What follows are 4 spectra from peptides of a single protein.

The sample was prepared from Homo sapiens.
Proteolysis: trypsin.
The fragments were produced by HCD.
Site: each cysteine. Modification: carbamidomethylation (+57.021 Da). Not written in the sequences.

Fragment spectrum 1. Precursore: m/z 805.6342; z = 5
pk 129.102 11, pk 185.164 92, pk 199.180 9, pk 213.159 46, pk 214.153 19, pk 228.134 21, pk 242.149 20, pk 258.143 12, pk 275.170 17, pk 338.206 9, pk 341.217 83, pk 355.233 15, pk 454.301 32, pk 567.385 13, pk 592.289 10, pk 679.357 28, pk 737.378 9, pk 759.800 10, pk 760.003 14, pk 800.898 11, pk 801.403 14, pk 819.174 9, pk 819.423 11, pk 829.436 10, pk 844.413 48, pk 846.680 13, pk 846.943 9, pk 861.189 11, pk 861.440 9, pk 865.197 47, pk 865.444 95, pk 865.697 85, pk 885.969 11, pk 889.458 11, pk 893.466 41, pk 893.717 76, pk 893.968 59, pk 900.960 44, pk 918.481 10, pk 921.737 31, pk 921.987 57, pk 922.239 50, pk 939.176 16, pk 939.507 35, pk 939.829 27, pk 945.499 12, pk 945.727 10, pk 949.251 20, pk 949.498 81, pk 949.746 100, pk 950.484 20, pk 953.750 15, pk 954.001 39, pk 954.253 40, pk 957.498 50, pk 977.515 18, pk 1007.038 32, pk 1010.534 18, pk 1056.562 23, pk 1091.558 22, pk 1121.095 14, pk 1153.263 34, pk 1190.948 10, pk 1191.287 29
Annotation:
275.17: y2
592.29: y5
679.36: y11^2
800.90: y13^2
844.41: y14^2
900.96: y15^2
957.50: y16^2
1007.04: y17^2
1056.56: y18^2
939.18: y23^3
977.52: y24^3
1010.53: y25^3
1091.56: y27^3
1153.26: y29^3
1190.95: y30^3
213.16: b2
341.22: b3
454.30: b4
567.39: b5
129.10: y1-H2O
258.14: y2-NH3
185.16: a2
355.23: int QLL
801.40: y13^2 M+1
939.51: y23^3 M+1
1191.29: y30^3 M+1
Top hit: IVQLLGQNEVDYRQKQVVILSQDSFYRVLTSEQK
Chance of being right: 99%

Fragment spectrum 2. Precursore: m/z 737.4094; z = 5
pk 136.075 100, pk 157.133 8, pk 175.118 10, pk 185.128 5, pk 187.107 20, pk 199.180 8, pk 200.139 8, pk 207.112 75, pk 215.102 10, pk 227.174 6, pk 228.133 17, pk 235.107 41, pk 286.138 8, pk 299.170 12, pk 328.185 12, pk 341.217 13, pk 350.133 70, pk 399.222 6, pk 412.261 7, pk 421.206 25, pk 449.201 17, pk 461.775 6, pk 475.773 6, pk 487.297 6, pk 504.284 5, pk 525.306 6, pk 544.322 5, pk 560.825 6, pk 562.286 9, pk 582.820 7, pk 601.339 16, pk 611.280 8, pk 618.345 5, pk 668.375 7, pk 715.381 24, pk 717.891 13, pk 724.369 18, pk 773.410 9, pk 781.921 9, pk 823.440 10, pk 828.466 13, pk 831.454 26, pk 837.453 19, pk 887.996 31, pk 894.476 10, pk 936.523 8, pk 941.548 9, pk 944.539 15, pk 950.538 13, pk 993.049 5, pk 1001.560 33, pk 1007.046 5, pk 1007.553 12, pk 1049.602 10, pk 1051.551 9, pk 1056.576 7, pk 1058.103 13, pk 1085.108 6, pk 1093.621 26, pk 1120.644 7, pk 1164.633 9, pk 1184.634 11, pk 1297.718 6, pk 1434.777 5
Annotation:
175.12: y1
487.30: y4
544.32: y5
601.34: y6
715.38: y7
828.47: y8
941.55: y9
1184.63: y11
1297.72: y12
1434.78: y13
717.89: y13^2
781.92: y14^2
831.45: y15^2
888.00: y16^2
944.54: y17^2
1001.56: y18^2
1058.10: y19^2
1093.62: y20^2
235.11: b2
350.13: b3
449.20: b4
562.29: b5
1056.58: b10
773.41: y14-NH3^2
993.05: y18-NH3^2
1085.11: y20-NH3^2
207.11: a2
421.21: a4
157.13: int AI-CO
185.13: int AI
187.11: int DV-CO
199.18: int II-CO
200.14: int NL-CO
215.10: int DV
227.17: int II
228.13: int NL
286.14: int ADV
299.17: int AIN
328.19: int DVI
341.22: int INL
399.22: int ADVI
136.08: immonium Y
Top hit: YADVIIPRGADNLVAINLIVQHIQDILNGGPSKR
Chance of being right: 99%

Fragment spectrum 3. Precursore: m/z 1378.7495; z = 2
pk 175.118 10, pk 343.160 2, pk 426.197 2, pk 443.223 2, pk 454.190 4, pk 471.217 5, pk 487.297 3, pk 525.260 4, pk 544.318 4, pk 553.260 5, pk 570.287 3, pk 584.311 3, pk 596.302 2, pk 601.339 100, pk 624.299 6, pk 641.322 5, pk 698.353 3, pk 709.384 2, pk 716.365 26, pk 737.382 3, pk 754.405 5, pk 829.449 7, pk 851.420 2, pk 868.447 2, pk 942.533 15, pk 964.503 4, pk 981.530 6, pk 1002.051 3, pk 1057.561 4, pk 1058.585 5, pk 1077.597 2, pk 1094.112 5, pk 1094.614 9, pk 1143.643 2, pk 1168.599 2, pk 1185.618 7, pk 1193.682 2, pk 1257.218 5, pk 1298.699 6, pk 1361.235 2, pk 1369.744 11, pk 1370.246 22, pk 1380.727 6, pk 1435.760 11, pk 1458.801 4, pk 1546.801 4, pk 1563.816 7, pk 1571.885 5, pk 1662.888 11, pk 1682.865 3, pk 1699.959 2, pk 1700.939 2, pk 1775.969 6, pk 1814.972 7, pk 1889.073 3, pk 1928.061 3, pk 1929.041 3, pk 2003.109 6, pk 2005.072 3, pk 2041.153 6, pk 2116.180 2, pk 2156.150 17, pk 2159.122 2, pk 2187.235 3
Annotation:
175.12: y1
487.30: y4
544.32: y5
601.34: y6
716.37: y7
829.45: y8
942.53: y9
1057.56: y10
1185.62: y11
1298.70: y12
1435.76: y13
1563.82: y14
1662.89: y15
1775.97: y16
2003.11: y18
1002.05: y18^2
2116.18: y19
1058.59: y19^2
2187.24: y20
1094.11: y20^2
1143.64: y21^2
1257.22: y23^2
471.22: b5
570.29: b6
641.32: b7
754.41: b8
868.45: b9
981.53: b10
1094.61: b11
1193.68: b12
1458.80: b14
1571.89: b15
1814.97: b17
1928.06: b18
2041.15: b19
2156.15: b20
584.31: y6-NH3
698.35: y7-H2O
1168.60: y11-NH3
709.38: y13-H2O^2
1546.80: y14-NH3
454.19: b5-NH3
553.26: b6-NH3
624.30: b7-NH3
737.38: b8-NH3
851.42: b9-NH3
964.50: b10-NH3
1077.60: b11-NH3
443.22: a5
1369.74: prec-H2O^2
1370.25: prec-NH3^2
343.16: int DNL
Top hit: GADNLVAINLIVQHIQDILN[+0.9840]GGPSKR
Chance of being right: 99%

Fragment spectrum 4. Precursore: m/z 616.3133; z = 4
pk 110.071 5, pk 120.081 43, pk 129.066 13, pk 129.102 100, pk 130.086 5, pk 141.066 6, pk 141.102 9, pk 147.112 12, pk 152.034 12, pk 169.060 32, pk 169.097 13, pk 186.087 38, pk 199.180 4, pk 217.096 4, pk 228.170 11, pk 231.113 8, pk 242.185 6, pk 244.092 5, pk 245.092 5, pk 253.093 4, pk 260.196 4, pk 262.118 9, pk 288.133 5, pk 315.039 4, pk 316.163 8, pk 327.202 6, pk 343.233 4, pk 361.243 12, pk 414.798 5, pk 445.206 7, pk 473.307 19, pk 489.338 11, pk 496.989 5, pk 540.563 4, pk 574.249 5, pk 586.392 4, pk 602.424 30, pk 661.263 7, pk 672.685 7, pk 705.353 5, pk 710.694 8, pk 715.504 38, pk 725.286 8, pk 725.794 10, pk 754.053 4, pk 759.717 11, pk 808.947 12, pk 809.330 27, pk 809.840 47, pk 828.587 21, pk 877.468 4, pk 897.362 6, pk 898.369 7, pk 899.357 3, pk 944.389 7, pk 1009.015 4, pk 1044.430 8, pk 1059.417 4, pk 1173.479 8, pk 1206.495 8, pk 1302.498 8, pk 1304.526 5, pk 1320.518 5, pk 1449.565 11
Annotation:
147.11: y1
260.20: y2
361.24: y3
489.34: y4
602.42: y5
715.50: y6
828.59: y7
414.80: y7^2
808.95: y14^2
877.47: y15^2
672.69: y17^3
710.69: y18^3
759.72: y19^3
186.09: b2
129.10: y1-H2O
130.09: y1-NH3
242.19: y2-H2O
343.23: y3-H2O
169.06: b2-NH3
244.09: int NE
253.09: int DH
262.12: int FN
110.07: immonium H
120.08: immonium F
Top hit: GQFNFDHPDAFDNELILKTLK
Chance of being right: 99%

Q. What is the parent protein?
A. Uridine-cytidine kinase 2 (UCK2, Q9BZX2).

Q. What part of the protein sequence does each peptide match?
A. IVQLLGQNEVDYRQKQVVILSQDSFYRVLTSEQK (40-73), GQFNFDHPDAFDNELILKTLK (79-99), YADVIIPRGADNLVAINLIVQHIQDILNGGPSKR (203-236), GADNLVAINLIVQHIQDILNGGPSKR (211-236).

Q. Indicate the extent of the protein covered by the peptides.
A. Coverage by residue: 89 of 261 (34%).